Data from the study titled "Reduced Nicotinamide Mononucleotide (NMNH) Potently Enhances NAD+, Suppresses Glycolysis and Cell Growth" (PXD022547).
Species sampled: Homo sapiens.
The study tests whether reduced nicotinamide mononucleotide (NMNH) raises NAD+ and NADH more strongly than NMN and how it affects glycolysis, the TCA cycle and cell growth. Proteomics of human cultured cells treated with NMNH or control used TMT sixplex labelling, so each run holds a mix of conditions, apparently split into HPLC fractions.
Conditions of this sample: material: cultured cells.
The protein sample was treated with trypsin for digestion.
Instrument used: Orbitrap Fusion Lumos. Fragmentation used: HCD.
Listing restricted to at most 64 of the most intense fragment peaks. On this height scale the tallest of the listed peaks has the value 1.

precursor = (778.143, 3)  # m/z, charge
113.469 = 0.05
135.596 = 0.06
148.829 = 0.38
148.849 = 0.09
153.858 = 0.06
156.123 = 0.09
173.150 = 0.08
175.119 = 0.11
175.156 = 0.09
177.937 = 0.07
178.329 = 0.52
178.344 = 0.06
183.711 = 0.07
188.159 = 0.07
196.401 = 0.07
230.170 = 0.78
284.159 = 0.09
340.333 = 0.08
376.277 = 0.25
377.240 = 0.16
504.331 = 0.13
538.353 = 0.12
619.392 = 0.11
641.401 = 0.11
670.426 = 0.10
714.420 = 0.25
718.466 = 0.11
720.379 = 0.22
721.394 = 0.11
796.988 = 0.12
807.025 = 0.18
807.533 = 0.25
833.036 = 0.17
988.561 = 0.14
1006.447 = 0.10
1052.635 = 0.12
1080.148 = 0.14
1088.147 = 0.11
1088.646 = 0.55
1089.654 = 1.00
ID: [TMT6plex]-FVEDTK[TMT6plex]K[TMT6plex]GVHQK[TMT6plex]
Chance of being right: 0.99
Alternative assignments: -
Mods: a TMT 6/10/11-plex tag on the N-terminus, a TMT 6/10/11-plex tag on K6, a TMT 6/10/11-plex tag on K7 and a TMT 6/10/11-plex tag on K12
Calculated monoisotopic mass: 2331.4086 Da
Cleavages seen: 6 of 11
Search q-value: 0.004
Source protein: Carbonyl reductase [NADPH] 1 (CBR1, P16152)
Precursor neutral mass: 2331.407 Da
Order taken from the database: V2-D4, T5-G8
Fragment matches:
- 376.277: y_1 +K[TMT6plex]
- 504.331: y_2 +Q
- 641.401: y_3 +H
- 807.025: y_8 2+
- 377.240: b_1 +[TMT6plex]-F
- 720.379: b_4 +VED
- 796.988: b_8 2+
- 230.170: tag ion
- 807.533: y_8 2+ iso1